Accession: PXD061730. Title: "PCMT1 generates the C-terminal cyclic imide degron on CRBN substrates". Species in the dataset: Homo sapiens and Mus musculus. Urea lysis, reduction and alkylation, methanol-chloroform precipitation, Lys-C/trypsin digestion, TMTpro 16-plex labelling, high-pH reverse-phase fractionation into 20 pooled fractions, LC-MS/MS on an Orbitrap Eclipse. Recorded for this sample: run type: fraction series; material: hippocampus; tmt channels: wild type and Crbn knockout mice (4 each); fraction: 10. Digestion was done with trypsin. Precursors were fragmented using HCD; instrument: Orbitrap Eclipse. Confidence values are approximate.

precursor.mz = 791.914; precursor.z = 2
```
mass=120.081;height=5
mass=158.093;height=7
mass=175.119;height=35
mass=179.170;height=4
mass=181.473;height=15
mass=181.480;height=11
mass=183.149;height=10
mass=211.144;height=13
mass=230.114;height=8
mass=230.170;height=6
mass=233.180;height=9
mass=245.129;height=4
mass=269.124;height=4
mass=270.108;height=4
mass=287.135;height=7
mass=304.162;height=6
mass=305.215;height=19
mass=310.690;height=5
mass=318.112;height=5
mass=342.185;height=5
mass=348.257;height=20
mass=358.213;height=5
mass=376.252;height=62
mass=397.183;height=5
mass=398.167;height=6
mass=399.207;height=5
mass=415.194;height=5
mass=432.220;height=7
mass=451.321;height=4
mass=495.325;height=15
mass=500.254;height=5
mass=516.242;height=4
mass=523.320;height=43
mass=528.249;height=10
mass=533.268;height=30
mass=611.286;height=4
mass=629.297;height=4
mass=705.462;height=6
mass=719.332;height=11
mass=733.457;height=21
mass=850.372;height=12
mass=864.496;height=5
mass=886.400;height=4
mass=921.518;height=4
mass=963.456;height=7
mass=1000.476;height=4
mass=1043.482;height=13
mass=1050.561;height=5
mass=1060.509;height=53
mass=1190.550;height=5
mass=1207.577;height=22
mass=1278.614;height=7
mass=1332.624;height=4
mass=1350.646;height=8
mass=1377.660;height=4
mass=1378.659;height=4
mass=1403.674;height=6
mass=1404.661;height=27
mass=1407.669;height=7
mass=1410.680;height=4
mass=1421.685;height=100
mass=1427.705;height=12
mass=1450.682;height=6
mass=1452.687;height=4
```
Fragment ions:
m/z 175.119: y1 +R
m/z 304.162: y2 +E
m/z 432.220: y3 +Q
m/z 533.268: y4 +T
m/z 719.332: y6 +GE
m/z 850.372: y7 +M
m/z 963.456: y8 +L
m/z 1060.509: y9 +P
m/z 1207.577: y10 +F
m/z 376.252: b1 +(+304.21)-A
m/z 523.320: b2 +F
m/z 733.457: b4 +PL
m/z 864.496: b5 +M
m/z 921.518: b6 +G
m/z 1050.561: b7 +E
m/z 158.093: y1-NH3
m/z 287.135: y2-NH3
m/z 415.194: y3-NH3
m/z 516.242: y4-NH3
m/z 1043.482: y9-NH3
m/z 1190.550: y10-NH3
m/z 348.257: a1
m/z 495.325: a2
m/z 705.462: a4
m/z 183.149: int(PL-CO)
m/z 211.144: int(PL)
m/z 230.114: int(TQ)
m/z 245.129: int(FP)
m/z 318.112: int(MGE)
m/z 342.185: int(PLM)
m/z 358.213: int(FPL)
m/z 399.207: int(PLMG)
m/z 528.249: int(PLMGE)
m/z 629.297: int(PLMGET)
m/z 120.081: imm(F)
m/z 305.215: tag ion
Best hit: (+304.21)-AFPLMGETQER
Reliability: 0.99
Other candidates: none found
PTMs: a TMTpro tag on the N-terminus | Elemental formula: C63[13C]7H112N16[15N]2O21S | Theoretical neutral mass: 1581.8146 Da | Intensity explained: 64% | Bonds covered: 10 of 10 | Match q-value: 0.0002 | Neutral mass: 1581.813 Da